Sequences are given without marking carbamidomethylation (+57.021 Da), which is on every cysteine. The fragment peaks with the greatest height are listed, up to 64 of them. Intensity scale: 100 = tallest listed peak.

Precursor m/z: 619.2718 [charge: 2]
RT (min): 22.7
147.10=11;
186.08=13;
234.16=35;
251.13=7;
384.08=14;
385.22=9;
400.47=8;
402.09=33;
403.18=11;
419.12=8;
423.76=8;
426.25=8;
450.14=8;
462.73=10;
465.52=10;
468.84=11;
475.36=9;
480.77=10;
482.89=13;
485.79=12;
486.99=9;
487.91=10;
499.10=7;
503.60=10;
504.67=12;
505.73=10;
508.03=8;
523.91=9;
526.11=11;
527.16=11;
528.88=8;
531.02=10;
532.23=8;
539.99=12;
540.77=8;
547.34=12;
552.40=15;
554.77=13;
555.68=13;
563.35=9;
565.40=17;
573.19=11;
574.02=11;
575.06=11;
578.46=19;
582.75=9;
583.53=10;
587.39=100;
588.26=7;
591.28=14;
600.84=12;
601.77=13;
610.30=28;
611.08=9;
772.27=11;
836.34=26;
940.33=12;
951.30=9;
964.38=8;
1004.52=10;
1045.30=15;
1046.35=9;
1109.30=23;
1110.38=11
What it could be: {"KGTN(deam)YM(ox)YESK": "confident"}
Modified residues: deamidation on N4 and oxidation on M6
Molecular formula: C53H80N12O20S
Calculated mass: 1236.5333 Da
Error: -3.4 ppm
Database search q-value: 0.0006
Protein's organism: Filifactor alocis
Interpreted peaks:
234.16,y2
402.09,b4
610.30,parent-H2O(2+)
836.34,y6
1109.30,y9
565.40,b5
384.08,b4-H2O
186.08,b2
526.11,y4
147.10,y1
403.18,b4 iso1
1110.38,y9 iso1
1004.52,b8
951.30,y7

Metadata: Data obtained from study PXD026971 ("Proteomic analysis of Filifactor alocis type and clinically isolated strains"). Derived from Filifactor alocis. Experimental condition: material: cells; medium: fastidious anaerobe agar; time: 3 days; extract: tryptic digest (PreOmics iST). Digest: trypsin. Instrument: Orbitrap Fusion, HCD. MS2 resolution: low (0.5 m/z tolerance).